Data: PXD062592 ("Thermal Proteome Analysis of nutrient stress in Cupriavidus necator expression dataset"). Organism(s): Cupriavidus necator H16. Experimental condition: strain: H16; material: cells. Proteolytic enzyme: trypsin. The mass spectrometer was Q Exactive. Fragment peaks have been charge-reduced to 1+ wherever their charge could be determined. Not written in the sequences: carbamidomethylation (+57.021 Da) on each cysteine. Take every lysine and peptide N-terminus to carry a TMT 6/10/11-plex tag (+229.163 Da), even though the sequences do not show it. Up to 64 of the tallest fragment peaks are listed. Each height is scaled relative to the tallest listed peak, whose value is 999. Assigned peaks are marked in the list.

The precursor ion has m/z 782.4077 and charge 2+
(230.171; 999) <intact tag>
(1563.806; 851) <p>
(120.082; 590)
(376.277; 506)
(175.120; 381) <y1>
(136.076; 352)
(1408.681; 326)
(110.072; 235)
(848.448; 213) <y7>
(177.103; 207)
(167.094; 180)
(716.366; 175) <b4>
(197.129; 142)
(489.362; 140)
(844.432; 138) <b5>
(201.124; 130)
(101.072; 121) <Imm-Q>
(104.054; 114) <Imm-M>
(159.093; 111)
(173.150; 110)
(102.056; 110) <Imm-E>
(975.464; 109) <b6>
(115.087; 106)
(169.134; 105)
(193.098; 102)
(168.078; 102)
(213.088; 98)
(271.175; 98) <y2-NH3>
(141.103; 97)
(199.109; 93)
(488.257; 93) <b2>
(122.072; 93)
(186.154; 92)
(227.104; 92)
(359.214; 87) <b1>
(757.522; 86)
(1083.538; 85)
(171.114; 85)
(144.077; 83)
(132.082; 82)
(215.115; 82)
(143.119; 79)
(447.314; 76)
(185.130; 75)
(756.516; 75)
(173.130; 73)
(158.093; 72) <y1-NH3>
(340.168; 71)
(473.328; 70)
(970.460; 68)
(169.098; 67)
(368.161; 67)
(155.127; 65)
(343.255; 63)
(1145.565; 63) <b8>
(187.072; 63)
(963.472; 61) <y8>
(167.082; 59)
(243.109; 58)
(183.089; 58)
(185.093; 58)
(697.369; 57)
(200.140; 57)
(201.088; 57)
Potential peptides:
* EEIDQMIGMLR - 0.99
Calculated mass: 1562.7999 Da; Mass error: +0.6 ppm; Intensity explained: 39%; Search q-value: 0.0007; Taxon: Cupriavidus necator; Neutral mass: 1562.801 Da